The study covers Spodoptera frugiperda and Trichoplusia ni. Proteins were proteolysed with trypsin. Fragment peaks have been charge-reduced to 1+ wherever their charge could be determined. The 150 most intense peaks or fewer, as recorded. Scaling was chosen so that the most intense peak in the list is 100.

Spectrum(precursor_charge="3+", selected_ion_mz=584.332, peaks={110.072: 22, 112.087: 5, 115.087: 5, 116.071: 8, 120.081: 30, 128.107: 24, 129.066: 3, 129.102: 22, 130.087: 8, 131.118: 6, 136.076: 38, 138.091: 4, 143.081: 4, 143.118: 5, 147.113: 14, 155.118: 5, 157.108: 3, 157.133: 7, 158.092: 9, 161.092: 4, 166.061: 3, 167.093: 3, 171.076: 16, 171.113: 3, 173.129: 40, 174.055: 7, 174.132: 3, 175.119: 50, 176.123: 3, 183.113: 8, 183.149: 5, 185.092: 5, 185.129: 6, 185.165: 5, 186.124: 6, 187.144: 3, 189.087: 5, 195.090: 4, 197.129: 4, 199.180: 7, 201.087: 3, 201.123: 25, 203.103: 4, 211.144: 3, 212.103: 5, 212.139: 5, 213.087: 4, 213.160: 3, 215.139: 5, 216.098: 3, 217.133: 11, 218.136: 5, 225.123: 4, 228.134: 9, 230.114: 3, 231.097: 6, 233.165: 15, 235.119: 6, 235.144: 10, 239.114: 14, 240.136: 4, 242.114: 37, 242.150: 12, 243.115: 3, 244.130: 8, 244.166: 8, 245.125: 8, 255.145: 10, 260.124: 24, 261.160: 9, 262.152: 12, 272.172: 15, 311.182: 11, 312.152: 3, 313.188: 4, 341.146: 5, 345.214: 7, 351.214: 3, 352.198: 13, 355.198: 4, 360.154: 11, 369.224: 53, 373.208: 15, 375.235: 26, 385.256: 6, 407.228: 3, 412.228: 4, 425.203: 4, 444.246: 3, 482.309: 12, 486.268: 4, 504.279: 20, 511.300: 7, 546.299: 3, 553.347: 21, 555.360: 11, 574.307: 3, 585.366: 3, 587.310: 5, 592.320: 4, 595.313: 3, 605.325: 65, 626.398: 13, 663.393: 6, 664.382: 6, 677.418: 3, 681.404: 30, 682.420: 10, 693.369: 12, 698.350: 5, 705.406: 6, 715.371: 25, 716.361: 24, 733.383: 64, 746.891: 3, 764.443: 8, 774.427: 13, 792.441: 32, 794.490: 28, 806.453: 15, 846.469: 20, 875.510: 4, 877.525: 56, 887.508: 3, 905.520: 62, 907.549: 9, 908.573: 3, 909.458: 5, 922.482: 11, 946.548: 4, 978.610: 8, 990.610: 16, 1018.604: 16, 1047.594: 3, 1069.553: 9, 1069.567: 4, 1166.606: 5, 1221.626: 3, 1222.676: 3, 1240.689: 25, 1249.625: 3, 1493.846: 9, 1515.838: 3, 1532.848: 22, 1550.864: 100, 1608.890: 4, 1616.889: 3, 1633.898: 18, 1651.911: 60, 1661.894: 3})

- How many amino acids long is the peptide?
  16 residues in total.

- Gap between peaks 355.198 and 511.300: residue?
  Gap of 156.102 observed, consistent with residue mass 156.101 for arginine (R).

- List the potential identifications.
  1. VTGPRPPSIIQTELSR 99%

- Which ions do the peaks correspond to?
  - 175.119: y_1 +R
- 262.152: y_2 +S
- 375.235: y_3 +L
- 504.279: y_4 +E
- 605.325: y_5 +T
- 733.383: y_6 +Q
- 846.469: y_7 +I
- 1240.689: y_11
- 1493.846: y_13 +PR
- 1550.864: y_14 +G
- 1651.911: y_15 +T
- 201.123: b_2 +VT
- 355.198: b_4 +GP
- 511.300: b_5 +R
- 705.406: b_7 +PP
- 792.441: b_8 +S
- 905.520: b_9 +I
- 1018.604: b_10 +I
- 157.108: y_1-H2O
- 158.092: y_1-NH3
- 245.125: y_2-NH3
- 486.268: y_4-H2O
- 244.130: y_4-NH3++
- 587.310: y_5-H2O
- 715.371: y_6-H2O
- 716.361: y_6-NH3
- 1222.676: y_11-H2O
- 1532.848: y_14-H2O
- 1633.898: y_15-H2O
- 183.113: b_2-H2O
- 240.136: b_3-H2O
- 774.427: b_8-H2O
- 887.508: b_9-H2O
- 173.129: a_2
- 764.443: a_8
- 877.525: a_9
- 990.610: a_10
- 185.092: internal PS
- 203.103: internal TE-CO
- 212.103: internal QT-H2O
- 213.087: internal TE-H2O
- 230.114: internal QT
- 231.097: internal TE
- 242.150: internal IQ
- 311.182: internal GPR
- 351.214: internal PRP
- 412.228: internal TGPR
- 112.087: imm(R-NH3)
- 174.132: a_2 isotope
- 176.123: y_1 isotope

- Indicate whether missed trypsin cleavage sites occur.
  No missed cleavages.